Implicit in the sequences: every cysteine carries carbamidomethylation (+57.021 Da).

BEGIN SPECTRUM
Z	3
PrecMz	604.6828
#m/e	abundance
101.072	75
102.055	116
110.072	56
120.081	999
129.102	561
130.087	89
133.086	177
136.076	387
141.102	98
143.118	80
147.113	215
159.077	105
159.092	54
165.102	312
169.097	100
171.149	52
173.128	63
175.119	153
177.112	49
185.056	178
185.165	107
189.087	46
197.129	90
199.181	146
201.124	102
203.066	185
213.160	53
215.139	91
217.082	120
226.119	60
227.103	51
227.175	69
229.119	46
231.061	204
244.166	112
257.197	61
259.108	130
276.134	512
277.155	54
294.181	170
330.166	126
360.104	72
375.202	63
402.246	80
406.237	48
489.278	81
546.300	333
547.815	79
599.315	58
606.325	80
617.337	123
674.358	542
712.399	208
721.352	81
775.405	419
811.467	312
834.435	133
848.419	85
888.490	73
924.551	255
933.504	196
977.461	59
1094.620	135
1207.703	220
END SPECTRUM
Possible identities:
- KNVAGEIVLITGAGSGLGR: 0.99
Calculated mass: 1811.0265 Da
Error: +0.0 ppm
Bonds covered: 11 of 18
Protein match: Epidermal retinol dehydrogenase 2 (Sdr16c5, Q7TQA3)
Location: 36-54
Taxon: Mus musculus
Observed mass: 1811.027 Da
Order not fixed by the main ion series: K1-E6, G16-G18
Assigned peaks:
  102.055 immonium E
  175.119 y1+
  226.119 b2-NH3+
  402.246 y4+
  406.237 b8++
  489.278 y5+
  546.300 y6+
  599.315 b6+
  617.337 y7+
  674.358 y8+
  712.399 b7+
  775.405 y9+
  811.467 b8+
  888.490 y10+
  924.551 b9+

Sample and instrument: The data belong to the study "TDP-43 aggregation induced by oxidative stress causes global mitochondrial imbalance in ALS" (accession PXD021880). The sample is from Mus musculus. Proteins were proteolysed with trypsin. Tandem mass spectra were obtained on Q Exactive HF. Note that fragments of known charge are reported as if singly charged.